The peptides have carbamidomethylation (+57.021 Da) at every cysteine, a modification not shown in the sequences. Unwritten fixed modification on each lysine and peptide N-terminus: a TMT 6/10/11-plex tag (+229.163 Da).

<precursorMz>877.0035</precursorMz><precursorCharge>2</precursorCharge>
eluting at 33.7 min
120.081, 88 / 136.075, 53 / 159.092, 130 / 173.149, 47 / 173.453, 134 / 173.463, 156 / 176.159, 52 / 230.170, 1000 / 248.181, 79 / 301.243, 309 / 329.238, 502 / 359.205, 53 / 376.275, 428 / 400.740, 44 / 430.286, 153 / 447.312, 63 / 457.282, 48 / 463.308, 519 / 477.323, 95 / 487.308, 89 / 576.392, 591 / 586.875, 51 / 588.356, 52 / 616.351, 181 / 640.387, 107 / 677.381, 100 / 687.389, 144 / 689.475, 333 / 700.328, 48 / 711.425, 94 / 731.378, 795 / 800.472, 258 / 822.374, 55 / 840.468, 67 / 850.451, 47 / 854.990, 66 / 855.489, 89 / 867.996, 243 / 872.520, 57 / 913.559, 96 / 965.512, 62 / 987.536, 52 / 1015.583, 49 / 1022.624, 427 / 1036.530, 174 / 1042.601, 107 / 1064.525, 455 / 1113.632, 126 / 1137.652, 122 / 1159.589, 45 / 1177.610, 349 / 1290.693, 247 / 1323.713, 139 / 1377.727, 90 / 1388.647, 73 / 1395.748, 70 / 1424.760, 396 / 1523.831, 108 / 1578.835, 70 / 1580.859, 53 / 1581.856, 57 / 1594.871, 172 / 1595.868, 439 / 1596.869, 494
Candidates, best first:
1) VTGEDFWILSK | 0.99
PTMs: only the fixed ones; Chemical formula: C77[13C]8H131N15[15N]2O22; Precursor error: +3.5 ppm; Share of listed intensity explained: 66%; Species: Homo sapiens; Precursor neutral mass: 1751.992 Da; Order taken from the database: F6-W7
Fragment assignments: y1 (376.275); y2 (463.308); y3 (576.392); y4 (689.475); y6 (1022.624); y7 (1137.652); y9 (1323.713); y10 (1424.760); b1 (329.238); b2 (430.286); b3 (487.308); b4 (616.351); b5 (731.378); b7 (1064.525); b8 (1177.610); b9 (1290.693); b10 (1377.727); b8-18 (1159.589); a1 (301.243); a4 (588.356); a7 (1036.530); prec-18^2 (867.996); imm(F) (120.081); imm(W) (159.092); whole tag (230.170)

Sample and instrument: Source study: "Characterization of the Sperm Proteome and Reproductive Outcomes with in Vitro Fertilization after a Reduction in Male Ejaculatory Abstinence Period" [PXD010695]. The origin of the sample is Homo sapiens. Sample conditions: material: sperm from semen; clinical group: normal. Digest: trypsin. Fragmentation: HCD; instrument: Orbitrap Fusion.